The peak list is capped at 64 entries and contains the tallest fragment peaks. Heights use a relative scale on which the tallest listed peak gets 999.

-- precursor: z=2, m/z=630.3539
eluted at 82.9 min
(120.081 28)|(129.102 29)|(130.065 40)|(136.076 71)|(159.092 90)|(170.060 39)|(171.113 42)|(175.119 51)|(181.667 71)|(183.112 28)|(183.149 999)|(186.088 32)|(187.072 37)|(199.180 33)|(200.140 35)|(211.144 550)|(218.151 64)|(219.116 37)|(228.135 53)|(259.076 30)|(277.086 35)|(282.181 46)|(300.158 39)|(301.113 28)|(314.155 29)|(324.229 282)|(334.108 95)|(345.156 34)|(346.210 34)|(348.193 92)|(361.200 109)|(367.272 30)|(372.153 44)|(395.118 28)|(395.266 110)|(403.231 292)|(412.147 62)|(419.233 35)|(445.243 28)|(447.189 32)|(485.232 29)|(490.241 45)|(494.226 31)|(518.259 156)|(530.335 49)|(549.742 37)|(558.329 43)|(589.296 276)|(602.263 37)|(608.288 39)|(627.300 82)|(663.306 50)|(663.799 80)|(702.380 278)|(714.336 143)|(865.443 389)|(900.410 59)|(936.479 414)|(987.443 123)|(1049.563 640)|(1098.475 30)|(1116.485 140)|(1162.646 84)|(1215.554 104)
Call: PILAYLADGQAK - 0.99
Mods: none; Molecular formula: C58H94N14O17; Monoisotopic mass: 1258.6921 Da; Error: +0.9 ppm; Intensity explained: 71%; Protein: Probable restriction system protein Mrr (mrr, I6Y9K2); Precursor neutral mass: 1258.693 Da
Annotation:
y2+ +AK 218.151
y3+ +Q 346.210
y4+ +G 403.231
y5+ +D 518.259
y6+ +A 589.296
y7+ +L 702.380
y8+ +Y 865.443
y9+ +A 936.479
y10+ +L 1049.563
y11+ +I 1162.646
b2+ +PI 211.144
b3+ +L 324.229
b4+ +A 395.266
b5+ +Y 558.329
y1-H2O+ 129.102
y2-H2O+ 200.140
a2+ 183.149
a4+ 367.272
a5+ 530.335
internal-GQ 186.088
internal-AD 187.072
internal-LAD 300.158
internal-DGQ 301.113
internal-LAY 348.193
internal-ADGQ 372.153
internal-AYLA 419.233
imm Y 136.076

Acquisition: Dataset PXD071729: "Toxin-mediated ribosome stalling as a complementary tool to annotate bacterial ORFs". This one is from Mycobacterium tuberculosis H37Rv. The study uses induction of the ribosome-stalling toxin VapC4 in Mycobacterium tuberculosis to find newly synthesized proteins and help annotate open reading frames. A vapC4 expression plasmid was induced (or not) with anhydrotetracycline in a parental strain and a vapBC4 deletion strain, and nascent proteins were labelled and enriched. The sample was digested using trypsin. Instrument = Orbitrap Eclipse.